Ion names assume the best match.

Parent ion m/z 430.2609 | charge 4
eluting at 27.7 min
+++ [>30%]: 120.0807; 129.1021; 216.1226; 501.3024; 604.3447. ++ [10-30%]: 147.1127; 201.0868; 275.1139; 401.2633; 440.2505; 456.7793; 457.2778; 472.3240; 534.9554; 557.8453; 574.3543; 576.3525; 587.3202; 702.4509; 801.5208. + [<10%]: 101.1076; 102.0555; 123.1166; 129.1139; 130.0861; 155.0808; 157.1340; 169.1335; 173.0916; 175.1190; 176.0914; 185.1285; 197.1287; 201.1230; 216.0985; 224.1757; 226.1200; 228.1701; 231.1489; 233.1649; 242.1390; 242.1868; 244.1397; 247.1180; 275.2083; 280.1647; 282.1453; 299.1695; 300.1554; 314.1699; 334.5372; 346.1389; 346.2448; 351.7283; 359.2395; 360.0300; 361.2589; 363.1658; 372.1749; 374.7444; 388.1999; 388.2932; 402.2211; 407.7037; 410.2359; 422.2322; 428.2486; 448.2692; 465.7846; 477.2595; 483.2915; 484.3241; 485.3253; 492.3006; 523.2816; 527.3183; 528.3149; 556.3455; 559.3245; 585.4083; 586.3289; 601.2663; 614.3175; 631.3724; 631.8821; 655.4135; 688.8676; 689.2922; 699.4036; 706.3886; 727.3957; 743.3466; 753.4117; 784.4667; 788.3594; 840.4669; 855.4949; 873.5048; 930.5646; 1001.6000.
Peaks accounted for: a1 at 101.1076; imm E at 102.0555; imm F at 120.0807; y1-H2O at 129.1021; y1-NH3 at 130.0861; y1 at 147.1127; IA-CO internal at 157.1340; AE-CO internal at 173.0916; IA internal at 185.1285; AE internal at 201.0868; IS internal at 201.1230; SQ internal at 216.0985; b2-H2O at 224.1757; VK internal at 228.1701; b2 at 242.1868; y2 at 275.2083; AEV-H2O internal at 282.1453; AEV internal at 300.1554; IAE internal at 314.1699; y9+++ at 334.5372; y6++ at 351.7283; SQF internal at 363.1658; y3 at 388.2932; y7++ at 401.2633; AEVK internal at 428.2486; b4-NH3 at 440.2505; y8-H2O++ at 456.7793; b4 at 457.2778; y8++ at 465.7846; y9-H2O++ at 492.3006; y9++ at 501.3024; y5-H2O at 556.3455; y10++ at 557.8453; y5 at 574.3543; a5 at 576.3525; b5-H2O at 586.3289; b5-NH3 at 587.3202; b5 at 604.3447; y11++ at 631.3724; y6 at 702.4509; y7 at 801.5208; y8 at 930.5646; y9 at 1001.6000
Leading candidate: KISQFIAEVKGELKK (prob. 0.99)
Mods: none | Monoisotopic mass: 1717.0138 Da | Cleavages seen: 11 of 14 | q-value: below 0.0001 | Protein match: Preprotein translocase, SecE subunit (Amuc_1047, B2UQY8) | Location: 4-18 | Organism: Akkermansia muciniphila | Stretches of unproven order: K1-I2, S3-Q4, G11-E12

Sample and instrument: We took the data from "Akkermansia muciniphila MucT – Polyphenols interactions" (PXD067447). The biological material was derived from Akkermansia muciniphila ATCC BAA-835. Sample details: strain: MucT (ATCC BAA-835); material: cells; medium: basal medium; treatment: vehicle control; time: 21 h. Digestion protease: trypsin. Fragmentation: HCD; instrument: Orbitrap Exploris 480.